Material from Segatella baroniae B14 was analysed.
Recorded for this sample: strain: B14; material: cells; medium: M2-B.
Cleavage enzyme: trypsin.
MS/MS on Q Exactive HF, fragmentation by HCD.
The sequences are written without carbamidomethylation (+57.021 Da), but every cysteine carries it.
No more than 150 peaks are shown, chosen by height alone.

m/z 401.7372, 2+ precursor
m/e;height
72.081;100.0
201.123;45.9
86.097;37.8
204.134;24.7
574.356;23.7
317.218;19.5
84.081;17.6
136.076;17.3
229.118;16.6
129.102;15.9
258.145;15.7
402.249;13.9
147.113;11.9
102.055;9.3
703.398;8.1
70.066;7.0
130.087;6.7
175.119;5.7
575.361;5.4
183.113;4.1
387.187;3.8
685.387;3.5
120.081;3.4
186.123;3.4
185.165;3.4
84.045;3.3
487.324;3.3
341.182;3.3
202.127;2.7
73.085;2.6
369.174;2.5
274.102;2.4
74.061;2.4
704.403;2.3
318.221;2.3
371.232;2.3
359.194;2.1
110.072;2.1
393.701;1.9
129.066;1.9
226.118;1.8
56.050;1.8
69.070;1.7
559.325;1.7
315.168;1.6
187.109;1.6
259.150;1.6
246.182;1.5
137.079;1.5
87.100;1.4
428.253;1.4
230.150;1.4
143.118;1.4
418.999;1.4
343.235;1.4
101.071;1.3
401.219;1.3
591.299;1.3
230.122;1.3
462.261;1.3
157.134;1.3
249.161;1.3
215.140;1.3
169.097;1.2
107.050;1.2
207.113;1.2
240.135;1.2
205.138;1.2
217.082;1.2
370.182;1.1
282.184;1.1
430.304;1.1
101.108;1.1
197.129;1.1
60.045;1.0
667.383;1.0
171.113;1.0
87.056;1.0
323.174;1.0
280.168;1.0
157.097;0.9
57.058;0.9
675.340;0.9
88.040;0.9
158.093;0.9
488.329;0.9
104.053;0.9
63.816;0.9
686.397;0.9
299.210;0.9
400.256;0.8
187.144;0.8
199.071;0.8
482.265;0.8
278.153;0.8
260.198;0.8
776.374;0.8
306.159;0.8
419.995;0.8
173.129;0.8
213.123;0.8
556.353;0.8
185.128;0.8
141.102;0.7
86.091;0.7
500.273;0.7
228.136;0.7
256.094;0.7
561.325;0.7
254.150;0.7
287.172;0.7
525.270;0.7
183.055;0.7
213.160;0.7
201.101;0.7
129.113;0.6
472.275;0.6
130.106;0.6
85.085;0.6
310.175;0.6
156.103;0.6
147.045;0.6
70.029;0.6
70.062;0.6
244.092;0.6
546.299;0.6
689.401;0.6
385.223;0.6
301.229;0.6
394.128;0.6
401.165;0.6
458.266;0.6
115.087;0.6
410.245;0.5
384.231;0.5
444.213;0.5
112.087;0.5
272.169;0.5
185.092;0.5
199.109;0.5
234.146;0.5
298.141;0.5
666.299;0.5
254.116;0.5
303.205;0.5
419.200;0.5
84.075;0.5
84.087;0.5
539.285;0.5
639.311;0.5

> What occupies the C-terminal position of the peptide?
Residue: lysine (K).

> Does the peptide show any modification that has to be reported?
No, nothing to report.

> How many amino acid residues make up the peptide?
8 residues in total.

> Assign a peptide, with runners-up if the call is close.
VESGIIGK (99%)

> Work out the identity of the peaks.
60.05  immonium S
72.08  immonium V
73.09  immonium V M+1
84.05  immonium E-H2O
84.08  immonium K-NH3
85.09  immonium K-NH3 M+1
86.10  immonium L/I
87.10  immonium L/I M+1
101.11  immonium K
102.06  immonium E
129.10  y1-H2O
130.09  y1-NH3
130.11  y1-H2O M+1
143.12  int(GI-CO)
147.11  y1
171.11  int(GI)
186.12  y2-H2O
187.11  y2-NH3
199.07  int(ES-H2O)
201.12  a2
202.13  a2 M+1
204.13  y2
205.14  y2 M+1
217.08  int(ES)
229.12  b2
230.12  b2 M+1
240.14  int(SGI-H2O)
256.09  int(ESG-H2O)
258.15  int(SGI)
259.15  int(SGI) M+1
274.10  int(ESG)
298.14  b3-H2O
299.21  y3-H2O
317.22  y3
318.22  y3 M+1
371.23  int(SGII)
387.19  int(ESGI)
430.30  y4
487.32  y5
488.33  y5 M+1
574.36  y6
575.36  y6 M+1
685.39  y7-H2O
703.40  y7
704.40  y7 M+1

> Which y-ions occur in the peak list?
y1, y2, y3, y4, y5, y6 and y7.